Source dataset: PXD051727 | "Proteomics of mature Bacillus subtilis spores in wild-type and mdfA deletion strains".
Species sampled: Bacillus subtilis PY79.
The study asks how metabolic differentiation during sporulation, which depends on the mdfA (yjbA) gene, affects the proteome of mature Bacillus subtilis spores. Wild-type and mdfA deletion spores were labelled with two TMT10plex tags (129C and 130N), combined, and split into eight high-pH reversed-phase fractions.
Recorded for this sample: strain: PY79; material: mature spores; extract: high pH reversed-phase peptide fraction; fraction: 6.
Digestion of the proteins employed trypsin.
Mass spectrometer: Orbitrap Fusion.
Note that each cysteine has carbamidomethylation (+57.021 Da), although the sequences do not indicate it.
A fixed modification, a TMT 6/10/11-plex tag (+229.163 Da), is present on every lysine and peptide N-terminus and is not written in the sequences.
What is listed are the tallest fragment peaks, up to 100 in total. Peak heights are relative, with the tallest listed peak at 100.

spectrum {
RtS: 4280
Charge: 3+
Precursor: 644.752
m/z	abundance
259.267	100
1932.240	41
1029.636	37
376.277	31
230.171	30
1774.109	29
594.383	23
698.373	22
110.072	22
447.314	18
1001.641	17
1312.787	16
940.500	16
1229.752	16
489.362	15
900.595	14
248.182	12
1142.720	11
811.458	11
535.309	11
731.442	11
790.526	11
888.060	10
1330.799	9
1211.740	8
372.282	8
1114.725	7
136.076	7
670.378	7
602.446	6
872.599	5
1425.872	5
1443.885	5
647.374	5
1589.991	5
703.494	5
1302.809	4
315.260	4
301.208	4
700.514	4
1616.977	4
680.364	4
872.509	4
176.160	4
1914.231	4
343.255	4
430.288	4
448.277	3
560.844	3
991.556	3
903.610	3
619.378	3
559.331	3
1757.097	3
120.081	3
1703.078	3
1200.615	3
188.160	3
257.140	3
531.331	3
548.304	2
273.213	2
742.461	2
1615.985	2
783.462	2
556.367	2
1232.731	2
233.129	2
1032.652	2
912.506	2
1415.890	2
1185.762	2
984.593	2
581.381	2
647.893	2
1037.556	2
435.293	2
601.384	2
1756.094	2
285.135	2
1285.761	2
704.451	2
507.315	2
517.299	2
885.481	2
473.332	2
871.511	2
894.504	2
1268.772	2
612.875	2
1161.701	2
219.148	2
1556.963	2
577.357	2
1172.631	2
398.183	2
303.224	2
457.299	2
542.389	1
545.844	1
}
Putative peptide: IKAEEISTLIK
Probability: 0.99
PTMs: only the fixed ones
Formula: C80[13C]12H161N16[15N]3O24
Monoisotopic mass: 1931.2275 Da
Explained intensity: 42%
Cleavages seen: 10 of 10
From protein: ATP synthase subunit alpha (atpA, P37808)
Location: 3-13
Organism: Bacillus subtilis
Peptide ends: one end was not made by the enzyme
Residues the ladder does not order: none
Labelled peaks:
cleaved tag 230.171
a_1 315.260
b_1 343.255
y_1 376.277
y_2 489.362
y_3 602.446
b_2 700.514
y_4 703.494
y_5 790.526
a_4 872.599
b_4 900.595
y_6 903.610
a_5 1001.641
b_5 1029.636
y_7 1032.652
a_6 1114.725
b_6 1142.720
y_8 1161.701
b_7-H2O 1211.740
b_7 1229.752
y_9 1232.731
a_8 1302.809
b_8-H2O 1312.787
b_8 1330.799
a_9 1415.890
b_9-H2O 1425.872
b_9 1443.885
b_10 1556.963
y_10 1589.991
precursor 1932.240